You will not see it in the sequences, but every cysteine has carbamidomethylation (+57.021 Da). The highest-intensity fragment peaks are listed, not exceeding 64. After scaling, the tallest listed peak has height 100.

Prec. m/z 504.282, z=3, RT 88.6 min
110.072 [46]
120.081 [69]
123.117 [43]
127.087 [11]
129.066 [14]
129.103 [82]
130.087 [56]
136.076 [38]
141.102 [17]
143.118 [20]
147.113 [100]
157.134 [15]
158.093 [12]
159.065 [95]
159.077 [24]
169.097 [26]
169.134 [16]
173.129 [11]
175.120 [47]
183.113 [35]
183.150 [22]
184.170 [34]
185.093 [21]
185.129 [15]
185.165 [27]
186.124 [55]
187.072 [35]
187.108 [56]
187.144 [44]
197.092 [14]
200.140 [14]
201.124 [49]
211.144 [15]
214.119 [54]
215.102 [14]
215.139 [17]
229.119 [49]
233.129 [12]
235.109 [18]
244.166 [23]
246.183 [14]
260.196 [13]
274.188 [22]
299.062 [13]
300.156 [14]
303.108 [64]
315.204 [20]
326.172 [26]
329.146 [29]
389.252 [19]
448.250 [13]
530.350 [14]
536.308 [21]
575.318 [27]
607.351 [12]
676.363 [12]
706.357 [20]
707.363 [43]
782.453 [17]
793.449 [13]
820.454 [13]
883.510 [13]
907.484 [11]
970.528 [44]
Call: LDVNVSTGTNHLLK
Reliability: 0.99
Mods: none
Formula: C65H111N19O22
Intensity explained: 30%
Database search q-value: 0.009
Protein: DNA primase small subunit (pri-1, P34471)
Location: 314-327
Precursor neutral mass: 1509.824 Da
Residues whose order the peaks leave open: L1-D2, V3-V5, G8-H11
What each peak is: 147.113 y1, 129.103 y1-H2O, 130.087 y1-NH3, 201.124 a2, 229.119 b2, 110.072 immonium H, 970.528 y9, 187.144 y3 2+, 329.146 int(DVN), 782.453 y7, 260.196 y2, 883.510 y8, 607.351 y5-NH3

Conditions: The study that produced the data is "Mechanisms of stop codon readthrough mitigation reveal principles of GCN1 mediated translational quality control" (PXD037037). The study covers Caenorhabditis elegans and Homo sapiens. The digesting enzyme was trypsin. Note that the data were acquired on Q Exactive HF with HCD fragmentation.